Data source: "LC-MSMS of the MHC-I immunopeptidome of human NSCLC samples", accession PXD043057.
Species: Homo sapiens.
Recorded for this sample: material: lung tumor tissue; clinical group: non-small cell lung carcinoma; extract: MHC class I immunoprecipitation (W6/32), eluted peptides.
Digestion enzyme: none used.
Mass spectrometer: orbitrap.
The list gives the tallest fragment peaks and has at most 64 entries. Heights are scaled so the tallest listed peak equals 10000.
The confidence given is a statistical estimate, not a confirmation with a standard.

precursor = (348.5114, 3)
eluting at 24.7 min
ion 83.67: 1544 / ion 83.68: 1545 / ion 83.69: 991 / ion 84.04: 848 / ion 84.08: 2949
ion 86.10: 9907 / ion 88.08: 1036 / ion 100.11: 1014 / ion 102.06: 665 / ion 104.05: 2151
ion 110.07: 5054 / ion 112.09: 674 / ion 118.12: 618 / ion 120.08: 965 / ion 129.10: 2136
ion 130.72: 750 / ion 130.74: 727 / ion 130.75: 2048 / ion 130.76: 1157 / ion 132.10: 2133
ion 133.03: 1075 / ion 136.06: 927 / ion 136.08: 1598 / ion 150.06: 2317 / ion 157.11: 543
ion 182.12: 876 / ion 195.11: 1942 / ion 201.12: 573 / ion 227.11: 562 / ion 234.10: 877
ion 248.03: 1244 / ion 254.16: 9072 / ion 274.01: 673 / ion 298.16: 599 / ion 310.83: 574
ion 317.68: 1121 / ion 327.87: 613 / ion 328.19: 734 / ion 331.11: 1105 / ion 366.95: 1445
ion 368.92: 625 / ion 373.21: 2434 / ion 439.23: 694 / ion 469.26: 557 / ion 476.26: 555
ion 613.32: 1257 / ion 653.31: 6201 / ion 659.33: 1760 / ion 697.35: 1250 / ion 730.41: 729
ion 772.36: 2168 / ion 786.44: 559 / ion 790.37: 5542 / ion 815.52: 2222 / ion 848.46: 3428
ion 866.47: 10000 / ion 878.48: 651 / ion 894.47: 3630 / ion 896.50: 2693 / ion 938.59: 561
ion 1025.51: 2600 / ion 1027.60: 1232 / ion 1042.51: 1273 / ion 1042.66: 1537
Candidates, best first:
- RPHSRPYM: 0.98
Modifications: none; Chemical formula: C45H70N16O11S; Share of listed intensity explained: 43%; Source protein: Cathepsin G (CTSG, P08311); Protein positions: 28-35; Taxon: Homo sapiens; Observed mass: 1042.512 Da; Order not shown by the fragments: R1-P2, S4-R5, P6-Y7
Peak annotations:
866.47 → a7
254.16 → b2
653.31 → y5
790.37 → y6
110.07 → H immonium
894.47 → b7
373.21 → b3-H2O
150.06 → y1
772.36 → y6-H2O
104.05 → M immonium
136.08 → Y immonium
317.68 → b5 2+
439.23 → b7-NH3 2+
112.09 → R-NH3 immonium